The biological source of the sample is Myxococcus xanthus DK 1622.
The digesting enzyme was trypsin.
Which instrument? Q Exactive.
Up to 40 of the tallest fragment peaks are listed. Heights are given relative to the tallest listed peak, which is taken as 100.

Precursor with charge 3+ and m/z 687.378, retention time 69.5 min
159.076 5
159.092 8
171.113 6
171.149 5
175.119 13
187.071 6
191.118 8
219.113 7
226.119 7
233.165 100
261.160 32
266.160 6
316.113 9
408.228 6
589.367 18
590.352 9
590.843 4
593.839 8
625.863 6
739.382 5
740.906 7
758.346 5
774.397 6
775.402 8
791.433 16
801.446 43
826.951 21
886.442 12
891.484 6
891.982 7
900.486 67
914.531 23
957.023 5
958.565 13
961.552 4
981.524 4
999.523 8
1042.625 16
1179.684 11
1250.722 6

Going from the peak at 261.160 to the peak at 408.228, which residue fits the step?
The spacing of 147.068 matches phenylalanine (F), whose residue mass is 147.068.

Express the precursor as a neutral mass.
First m/z − 1.00728, then × 3: 2059.112 Da.

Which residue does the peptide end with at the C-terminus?
Arginine (R).

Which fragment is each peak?
175.119: y1, 589.367: y5, 801.446: y7, 914.531: y8, 1042.625: y9, 1179.684: y10, 1250.722: y11, 625.863: y11++, 740.906: y13++, 791.433: y14++, 826.951: y15++, 900.486: y16++, 957.023: y17++, 261.160: b2, 408.228: b3, 891.484: b16-NH3++, 233.165: a2, 191.118: internal-FA-CO, 219.113: internal-FA, 266.160: internal-HK, 891.982: b16-NH3++ iso1

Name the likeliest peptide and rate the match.
FIFATTEAHKLPDTILSR
Estimated confidence: 99%

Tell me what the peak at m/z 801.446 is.
mz=801.446; ion=y7; description=the last 7 residues (PDTILSR), charge 1+

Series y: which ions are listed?
y1, y5, y7, y8, y9, y10, y11, y13, y14, y15, y16 and y17.